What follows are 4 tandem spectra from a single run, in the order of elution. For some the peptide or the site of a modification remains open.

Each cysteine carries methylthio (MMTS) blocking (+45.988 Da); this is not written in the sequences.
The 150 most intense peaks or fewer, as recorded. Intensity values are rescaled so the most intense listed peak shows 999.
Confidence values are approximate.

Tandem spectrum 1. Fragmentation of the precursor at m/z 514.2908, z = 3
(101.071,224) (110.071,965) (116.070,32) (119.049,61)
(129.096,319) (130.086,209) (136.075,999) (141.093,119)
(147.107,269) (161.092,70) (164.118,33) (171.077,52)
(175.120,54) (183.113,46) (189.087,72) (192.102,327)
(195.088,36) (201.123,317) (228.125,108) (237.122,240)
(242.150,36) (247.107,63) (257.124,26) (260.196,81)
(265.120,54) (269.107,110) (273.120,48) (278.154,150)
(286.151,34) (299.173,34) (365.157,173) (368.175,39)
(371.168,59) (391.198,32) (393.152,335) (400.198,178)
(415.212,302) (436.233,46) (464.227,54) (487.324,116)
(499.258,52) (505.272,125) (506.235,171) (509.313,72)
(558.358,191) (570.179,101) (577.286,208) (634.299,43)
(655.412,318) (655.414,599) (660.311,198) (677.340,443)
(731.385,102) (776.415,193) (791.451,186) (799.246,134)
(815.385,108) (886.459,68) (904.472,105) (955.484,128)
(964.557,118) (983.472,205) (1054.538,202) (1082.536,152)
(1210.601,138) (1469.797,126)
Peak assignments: Imm-Q = 101.071; Imm-H = 110.071; y(1)-NH3 = 130.086; a(3) = 242.150; y(2) = 260.196; int. AVQ = 299.173; int. ST[Dehydrated]GH = 365.157; a(5) = 436.233; b(5) = 464.227; y(4) = 487.324; y(5) = 558.358; y(6) = 655.414; b(8)-H2O = 731.385; b(9) = 886.459; y(9) = 964.557; b(11) = 1054.538
Match: VST[Dehydrated]GHLATHPAVQLK (0.20); else VS[Dehydrated]TGHLATHPAVQLK (0.15)

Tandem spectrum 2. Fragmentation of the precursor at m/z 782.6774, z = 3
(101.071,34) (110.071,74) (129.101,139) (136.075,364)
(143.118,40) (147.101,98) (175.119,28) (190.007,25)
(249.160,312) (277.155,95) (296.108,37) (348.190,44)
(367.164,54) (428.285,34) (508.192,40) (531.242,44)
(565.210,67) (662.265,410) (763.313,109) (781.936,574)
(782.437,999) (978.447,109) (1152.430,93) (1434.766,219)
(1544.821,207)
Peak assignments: y(1)-H2O = 129.101; Imm-Y = 136.075; a(2) = 249.160; b(2) = 277.155; y(2) = 296.108; b(3) = 348.190; int. PGPD = 367.164; y(4) = 508.192; y(5) = 565.210; y(6) = 662.265; y(7) = 763.313; b(9) = 978.447
Match: YLATDKDGNITGDSETPGPDCK selected as M+3 (0.90)
Intensity explained: 42%; Stretches of unproven order: Y1-L2, T4-N9, I10-E15, P19-D20, C21-K22

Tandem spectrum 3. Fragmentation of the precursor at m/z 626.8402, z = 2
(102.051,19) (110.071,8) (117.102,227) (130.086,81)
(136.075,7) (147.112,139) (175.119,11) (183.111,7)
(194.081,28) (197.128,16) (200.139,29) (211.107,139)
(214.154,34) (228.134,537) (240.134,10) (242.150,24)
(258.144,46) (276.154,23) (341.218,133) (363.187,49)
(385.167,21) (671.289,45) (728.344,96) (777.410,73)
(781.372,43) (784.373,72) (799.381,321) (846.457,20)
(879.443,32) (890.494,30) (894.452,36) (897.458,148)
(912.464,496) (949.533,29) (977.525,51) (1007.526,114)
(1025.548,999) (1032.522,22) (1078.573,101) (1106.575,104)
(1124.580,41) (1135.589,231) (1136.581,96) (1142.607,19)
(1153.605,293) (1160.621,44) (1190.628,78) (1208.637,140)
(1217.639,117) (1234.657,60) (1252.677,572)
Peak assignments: y(1)-NH3 = 130.086; y(1) = 147.112; a(2) = 200.139; b(2)-NH3 = 211.107; int. QL-CO = 214.154; b(2) = 228.134; int. QL = 242.150; y(2)-H2O = 258.144; y(2) = 276.154; b(3) = 341.218; y(3) = 363.187; y(6) = 728.344; b(7) = 777.410; y(7)-H2O = 781.372; y(7) = 799.381; b(8) = 890.494; y(8)-H2O = 894.452; y(8) = 912.464; a(9) = 949.533; b(9) = 977.525; y(9) = 1025.548; a(10) = 1078.573; b(10) = 1106.575; y(10)-H2O = 1135.589; y(10) = 1153.605; parent = 1252.677
Match: VQLLATEISEK and a sodium ion in place of a proton (+21.982 Da), position not fixed by the fragments (0.90)

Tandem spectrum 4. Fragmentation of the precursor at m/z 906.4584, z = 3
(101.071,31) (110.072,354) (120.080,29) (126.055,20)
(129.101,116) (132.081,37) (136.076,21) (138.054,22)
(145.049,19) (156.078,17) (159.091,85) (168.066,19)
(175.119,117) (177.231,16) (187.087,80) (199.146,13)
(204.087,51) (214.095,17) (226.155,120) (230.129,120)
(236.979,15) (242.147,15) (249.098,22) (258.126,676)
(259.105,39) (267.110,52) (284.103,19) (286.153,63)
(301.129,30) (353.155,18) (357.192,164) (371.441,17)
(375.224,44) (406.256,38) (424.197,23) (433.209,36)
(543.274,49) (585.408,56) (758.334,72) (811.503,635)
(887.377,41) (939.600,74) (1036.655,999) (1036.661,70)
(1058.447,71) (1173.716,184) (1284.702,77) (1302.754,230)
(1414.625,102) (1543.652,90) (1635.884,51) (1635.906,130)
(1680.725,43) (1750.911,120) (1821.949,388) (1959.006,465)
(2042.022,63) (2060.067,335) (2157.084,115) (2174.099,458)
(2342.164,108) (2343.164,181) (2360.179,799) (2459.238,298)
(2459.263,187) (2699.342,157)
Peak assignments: Imm-H = 110.072; Imm-F = 120.080; Imm-W = 159.091; y(1) = 175.119; int. PK = 226.155; a(2) = 230.129; int. EH-H2O = 249.098; b(2) = 258.126; int. EH = 267.110; int. WV = 286.153; int. WN = 301.129; int. NTH = 353.155; b(3) = 357.192; y(7) 2+ = 406.256; int. NTHA = 424.197; b(4) = 543.274; y(5) = 585.408; y(7) = 811.503; y(8) = 939.600; y(9) = 1036.655; y(10) = 1173.716; y(11) = 1302.754; b(12) = 1414.625; b(13) = 1543.652; y(14) = 1635.884; b(14) = 1680.725; y(15) = 1750.911; y(16) = 1821.949; y(17) = 1959.006; y(18) = 2060.067; y(19)-NH3 = 2157.084; y(19) = 2174.099; y(20)-H2O = 2342.164; y(20)-NH3 = 2343.164; y(20) = 2360.179; y(21) = 2459.238
Match: AWVWNTHADFADEHPKPELLAIR selected as M+1 (0.99)
Intensity explained: 83%; Stretches of unproven order: A1-W2, F10-D12, P17-E18, L19-I22

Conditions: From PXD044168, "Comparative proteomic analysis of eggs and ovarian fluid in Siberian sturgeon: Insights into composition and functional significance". The sample was taken from Acipenser baerii. Comparative proteomic study of eggs and ovarian fluid collected from the same five hormonally stimulated Siberian sturgeon females in the spawning season. The aim was to characterise the protein composition of both materials and identify differentially abundant proteins and their functions. For digestion, trypsin was used. MS used: Orbitrap Exploris 480.